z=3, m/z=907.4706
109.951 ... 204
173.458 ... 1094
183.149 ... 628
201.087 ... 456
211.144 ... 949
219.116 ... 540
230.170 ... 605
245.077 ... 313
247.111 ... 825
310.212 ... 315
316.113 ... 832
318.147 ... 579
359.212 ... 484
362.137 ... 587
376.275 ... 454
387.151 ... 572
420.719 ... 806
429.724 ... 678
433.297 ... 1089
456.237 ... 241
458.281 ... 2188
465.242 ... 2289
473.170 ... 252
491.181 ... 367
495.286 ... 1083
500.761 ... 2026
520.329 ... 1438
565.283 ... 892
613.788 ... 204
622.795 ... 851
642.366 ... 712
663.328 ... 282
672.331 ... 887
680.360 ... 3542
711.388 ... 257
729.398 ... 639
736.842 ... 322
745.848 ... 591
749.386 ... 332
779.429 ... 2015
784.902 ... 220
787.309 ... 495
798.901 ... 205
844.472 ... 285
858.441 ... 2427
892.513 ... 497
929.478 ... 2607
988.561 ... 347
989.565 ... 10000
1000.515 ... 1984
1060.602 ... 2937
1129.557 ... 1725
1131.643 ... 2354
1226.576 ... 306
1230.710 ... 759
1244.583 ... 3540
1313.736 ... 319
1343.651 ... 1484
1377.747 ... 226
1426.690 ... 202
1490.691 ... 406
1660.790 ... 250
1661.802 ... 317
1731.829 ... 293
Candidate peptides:
- (tmt)-EVPSSEAAEDVM(ox)VAAPLVC(cam)SGK(tmt) (prob. 0.99)
Elemental formula: C110[13C]8H196N26[15N]2O40S2
Calculated monoisotopic mass: 2719.3814 Da
Precursor mass error: +3.1 ppm
Bonds covered: 20 of 21
From protein: Calcium-binding tyrosine phosphorylation-regulated protein (CABYR, O75952)
Residues: 208-229
Residues whose order the peaks leave open: P3-S4
Peak assignments: [(989.57, "y7"), (680.36, "y4"), (1244.58, "b10"), (1060.60, "y8"), (929.48, "b7"), (858.44, "b6"), (1131.64, "y9"), (458.28, "b2"), (779.43, "y5"), (1000.52, "b8"), (1129.56, "b9"), (1343.65, "b11"), (520.33, "y3"), (433.30, "y2"), (495.29, "y7++"), (211.14, "internal PL"), (316.11, "internal AED"), (247.11, "internal VM(ox)"), (1230.71, "y10"), (642.37, "b4"), (729.40, "b5"), (183.15, "internal PL-CO"), (230.17, "tag ion"), (362.14, "internal DVM(ox)"), (318.15, "internal M(ox)VA"), (387.15, "internal AAED"), (219.12, "internal VM(ox)-CO"), (892.51, "y6"), (359.21, "b1"), (201.09, "internal EA"), (376.28, "y1"), (1490.69, "b12"), (491.18, "internal EDVM(ox)"), (1313.74, "y11-CH4SO"), (1661.80, "b14 M+1"), (310.21, "internal PLV"), (245.08, "internal ED"), (1226.58, "b10-H2O"), (1731.83, "b15"), (663.33, "y4-NH3"), (711.39, "b5-H2O"), (1660.79, "b14"), (1377.75, "y11"), (1426.69, "b12-CH4SO")]

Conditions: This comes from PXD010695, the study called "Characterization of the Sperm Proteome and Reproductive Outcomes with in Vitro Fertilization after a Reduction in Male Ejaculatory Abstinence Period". Organism of origin: Homo sapiens. Sample details: material: sperm from semen; clinical group: normal. enzyme=trypsin. MS instrument: Orbitrap Fusion | fragmentation: HCD.